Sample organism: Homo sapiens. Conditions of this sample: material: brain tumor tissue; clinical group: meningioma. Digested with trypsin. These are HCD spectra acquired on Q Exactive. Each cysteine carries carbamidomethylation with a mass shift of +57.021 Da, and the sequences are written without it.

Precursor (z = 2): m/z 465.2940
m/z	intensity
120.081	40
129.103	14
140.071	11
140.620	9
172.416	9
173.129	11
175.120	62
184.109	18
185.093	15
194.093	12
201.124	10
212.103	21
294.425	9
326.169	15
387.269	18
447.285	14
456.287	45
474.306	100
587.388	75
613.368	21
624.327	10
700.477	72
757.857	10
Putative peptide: QTLLSLVR
Posterior probability: 99%
Chemical formula: C41H76N12O12 | Theoretical neutral mass: 928.5706 Da | Explained intensity: 69% | From protein: Hypoxanthine-guanine phosphoribosyltransferase (HPRT1, P00492) | Protein's organism: Homo sapiens | Observed mass: 928.573 Da | Termini: one end was not made by the enzyme | Residues whose order the peaks leave open: Q1-T2, L6-V7
Identified fragments: 173.129 is internal LS-CO, 175.120 is y1, 201.124 is internal LS, 212.103 is b2-H2O, 326.169 is b3-NH3, 387.269 is y3, 456.287 is b4, 474.306 is y4, 587.388 is y5, 700.477 is y6